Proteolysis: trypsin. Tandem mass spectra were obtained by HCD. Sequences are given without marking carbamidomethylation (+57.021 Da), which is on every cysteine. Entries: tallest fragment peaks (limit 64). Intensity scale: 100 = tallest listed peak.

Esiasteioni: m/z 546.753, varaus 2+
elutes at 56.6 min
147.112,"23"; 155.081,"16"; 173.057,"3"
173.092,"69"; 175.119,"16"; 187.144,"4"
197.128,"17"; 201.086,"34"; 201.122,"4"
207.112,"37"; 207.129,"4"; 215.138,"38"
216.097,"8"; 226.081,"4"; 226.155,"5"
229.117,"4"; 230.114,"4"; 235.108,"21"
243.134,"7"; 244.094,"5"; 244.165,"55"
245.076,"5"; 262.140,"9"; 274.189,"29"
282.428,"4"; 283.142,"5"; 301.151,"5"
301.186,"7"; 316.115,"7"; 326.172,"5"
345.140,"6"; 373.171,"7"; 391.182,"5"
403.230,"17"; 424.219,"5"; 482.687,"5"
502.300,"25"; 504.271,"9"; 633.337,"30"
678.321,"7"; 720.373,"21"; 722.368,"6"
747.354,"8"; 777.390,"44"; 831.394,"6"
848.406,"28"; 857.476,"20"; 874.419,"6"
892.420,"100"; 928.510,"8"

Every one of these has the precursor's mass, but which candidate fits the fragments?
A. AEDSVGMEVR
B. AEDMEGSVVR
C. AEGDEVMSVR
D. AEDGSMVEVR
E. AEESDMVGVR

Candidate D, AEDGSMVEVR. Matches among the b and y ions: 7 for A, 6 for B, 5 for C, 10 for D and 4 for E.

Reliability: almost certain
Ion assignments:
m/z 173.057: internal DG
m/z 173.092: a2
m/z 175.119: y1
m/z 201.086: b2
m/z 201.122: internal VE-CO
m/z 229.117: internal VE
m/z 245.076: internal ED
m/z 274.189: y2
m/z 316.115: b3
m/z 403.230: y3
m/z 502.300: y4
m/z 633.337: y5
m/z 720.373: y6
m/z 777.390: y7
m/z 874.419: y8-H2O
m/z 892.420: y8